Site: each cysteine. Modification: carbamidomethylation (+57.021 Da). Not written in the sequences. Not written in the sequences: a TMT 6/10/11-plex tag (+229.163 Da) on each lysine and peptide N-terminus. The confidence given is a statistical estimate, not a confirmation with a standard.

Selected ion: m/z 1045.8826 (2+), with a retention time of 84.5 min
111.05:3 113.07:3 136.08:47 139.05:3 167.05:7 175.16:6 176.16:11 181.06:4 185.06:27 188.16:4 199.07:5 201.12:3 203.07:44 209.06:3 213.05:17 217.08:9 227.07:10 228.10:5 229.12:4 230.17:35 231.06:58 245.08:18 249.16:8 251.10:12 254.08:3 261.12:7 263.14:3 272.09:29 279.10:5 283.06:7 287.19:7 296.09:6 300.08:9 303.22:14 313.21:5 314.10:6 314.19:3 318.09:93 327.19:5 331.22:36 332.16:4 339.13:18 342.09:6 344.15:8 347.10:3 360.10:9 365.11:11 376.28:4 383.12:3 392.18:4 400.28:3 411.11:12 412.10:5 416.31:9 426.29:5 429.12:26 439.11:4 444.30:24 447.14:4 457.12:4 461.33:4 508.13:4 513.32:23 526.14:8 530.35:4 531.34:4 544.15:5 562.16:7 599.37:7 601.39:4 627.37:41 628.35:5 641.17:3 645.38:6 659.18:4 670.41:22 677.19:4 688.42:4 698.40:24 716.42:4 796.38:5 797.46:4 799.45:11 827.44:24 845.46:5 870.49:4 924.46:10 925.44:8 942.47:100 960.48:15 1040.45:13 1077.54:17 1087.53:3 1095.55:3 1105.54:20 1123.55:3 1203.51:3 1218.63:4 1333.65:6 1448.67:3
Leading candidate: TLS[+79.9663]NAEDYLDDEDS[+79.9663]D
Est. probability: 99%
Elemental formula: C76[13C]4H122N17[15N]O43P2 | Explained intensity: 61% | Species: Homo sapiens
Marked peaks: 331.22 b1, 444.30 b2, 796.38 b5, 1040.45 b7, 1203.51 b8, 203.07 y2-98, 318.09 y3-98, 447.14 y4-98, 562.16 y5-98, 677.19 y6-98, 426.29 b2-18, 513.32 b3-98, 627.37 b4-98, 698.40 b5-98, 827.44 b6-98, 942.47 b7-98, 1105.54 b8-98, 1218.63 b9-98, 1333.65 b10-98, 1448.67 b11-98, 303.22 a1, 416.31 a2, 201.12 LD-28 internal, 217.08 ED-28 internal, 227.07 ED-18 internal, 229.12 LD internal, 231.06 DD internal, 245.08 ED internal, 251.10 DY-28 internal, 279.10 DY internal, 342.09 DDE-18 internal, 344.15 LDD internal, 360.10 DDE internal, 392.18 DYL internal, 136.08 immonium Y, 230.17 tag ion

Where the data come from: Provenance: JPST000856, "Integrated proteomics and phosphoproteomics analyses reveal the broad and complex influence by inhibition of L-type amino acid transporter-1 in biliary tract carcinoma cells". The sample was obtained from Homo sapiens. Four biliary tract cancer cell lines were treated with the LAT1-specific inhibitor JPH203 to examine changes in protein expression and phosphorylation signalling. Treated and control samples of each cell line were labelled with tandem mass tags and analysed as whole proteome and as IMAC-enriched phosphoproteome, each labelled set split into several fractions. Recorded for this sample: strain: KKU-100; material: biliary tract cancer cells; extract: IMAC phosphopeptide enrichment. The peptides result from digestion with trypsin. Run on Q Exactive.